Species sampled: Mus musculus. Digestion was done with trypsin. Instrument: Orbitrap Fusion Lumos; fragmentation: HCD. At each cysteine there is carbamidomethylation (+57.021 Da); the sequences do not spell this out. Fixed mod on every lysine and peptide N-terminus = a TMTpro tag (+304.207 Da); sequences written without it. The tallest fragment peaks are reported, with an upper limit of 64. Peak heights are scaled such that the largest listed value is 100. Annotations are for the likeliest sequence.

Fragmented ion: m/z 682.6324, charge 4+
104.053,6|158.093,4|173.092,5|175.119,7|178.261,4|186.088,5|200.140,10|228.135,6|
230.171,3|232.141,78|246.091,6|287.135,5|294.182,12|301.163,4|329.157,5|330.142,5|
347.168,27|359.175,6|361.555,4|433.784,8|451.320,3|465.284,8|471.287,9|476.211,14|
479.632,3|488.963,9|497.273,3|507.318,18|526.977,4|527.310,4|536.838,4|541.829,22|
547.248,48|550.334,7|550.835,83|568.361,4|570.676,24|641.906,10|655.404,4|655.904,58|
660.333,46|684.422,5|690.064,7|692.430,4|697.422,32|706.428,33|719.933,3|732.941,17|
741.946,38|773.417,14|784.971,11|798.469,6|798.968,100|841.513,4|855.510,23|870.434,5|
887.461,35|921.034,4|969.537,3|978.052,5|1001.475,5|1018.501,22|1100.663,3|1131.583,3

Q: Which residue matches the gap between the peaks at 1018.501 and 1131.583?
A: It works out to 113.082, which fits leucine or isoleucine (L/I) (residue mass 113.084).

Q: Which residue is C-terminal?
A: R, that is, arginine.

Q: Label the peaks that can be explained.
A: y1 +R = 175.119 | y2 +G = 232.141 | y3 +N[+0.9840] = 347.168 | y4 +E = 476.211 | y5 +A = 547.248 | y6 +L = 660.333 | y7 +L = 773.417 | y8 +N = 887.461 | y9 +M = 1018.501 | y10 +L = 1131.583 | b2(2+) +EK = 433.784 | b3(2+) +F = 507.318 | b4 +S = 1100.663 | b4(2+) = 550.835 | b6(2+) +PL = 655.904 | b7(2+) +T = 706.428 | b8(2+) +A = 741.946 | b9(2+) +N = 798.968 | b10(2+) +L = 855.510 | b11(2+) +M = 921.034 | b12(2+) +N = 978.052 | y1-NH3 = 158.093 | y3-H2O = 329.157 | y3-NH3 = 330.142 | y8-NH3 = 870.434 | y9-NH3 = 1001.475 | b4-H2O(2+) = 541.829 | b7-H2O(2+) = 697.422 | b8-H2O(2+) = 732.941 | b12-NH3(2+) = 969.537 | int TA = 173.092 | int AN = 186.088 | int NL-CO = 200.140 | int NL = 228.135 | int MN = 246.091 | int TAN = 287.135 | int NLM = 359.175 | int PLTAN = 497.273 | imm(M) = 104.053

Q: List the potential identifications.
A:
1. EKFSPLTANLMNLLAEN[+0.9840]GR (prob. 99%)